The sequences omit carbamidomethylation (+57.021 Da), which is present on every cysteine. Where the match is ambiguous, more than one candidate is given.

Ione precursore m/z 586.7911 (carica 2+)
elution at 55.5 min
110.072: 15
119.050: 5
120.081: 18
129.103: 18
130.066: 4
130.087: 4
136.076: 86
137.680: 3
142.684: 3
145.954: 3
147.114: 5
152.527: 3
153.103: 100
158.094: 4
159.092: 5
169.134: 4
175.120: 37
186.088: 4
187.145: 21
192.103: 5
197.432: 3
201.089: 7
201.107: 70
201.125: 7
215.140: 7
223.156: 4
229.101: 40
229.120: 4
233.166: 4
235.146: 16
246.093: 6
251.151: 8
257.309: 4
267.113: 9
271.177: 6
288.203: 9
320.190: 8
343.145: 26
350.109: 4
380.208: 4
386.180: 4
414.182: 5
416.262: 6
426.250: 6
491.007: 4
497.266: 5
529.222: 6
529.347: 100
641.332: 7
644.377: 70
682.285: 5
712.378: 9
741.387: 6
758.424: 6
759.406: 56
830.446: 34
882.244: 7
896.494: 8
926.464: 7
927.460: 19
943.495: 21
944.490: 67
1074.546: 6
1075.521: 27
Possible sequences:
#1 PMNAN(deam)DLQLR, 99%
Chemical formula: C48H81N15O17S
Share of listed intensity explained: 57%
Protein: Tyrosine-protein kinase BTK (BTK, Q06187)
Location: 227-236
Measured neutral mass: 1171.568 Da
Order not shown by the fragments: none
Fragment assignments: 175.120 y1 +R, 288.203 y2 +L, 416.262 y3 +Q, 529.347 y4 +L, 644.377 y5 +D, 759.406 y6 +N(deam), 380.208 y6^2, 830.446 y7 +A, 944.490 y8 +N, 1075.521 y9 +M, 229.101 b2 +PM, 343.145 b3 +N, 414.182 b4 +A, 158.094 y1-NH3, 271.177 y2-NH3, 741.387 y6-H2O, 926.464 y8-H2O, 927.460 y8-NH3, 201.107 a2, 186.088 internal NA, 201.125 internal DL-CO, 229.120 internal DL, 246.093 internal MN

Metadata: This one is from Homo sapiens. MS2 fragmentation method: HCD.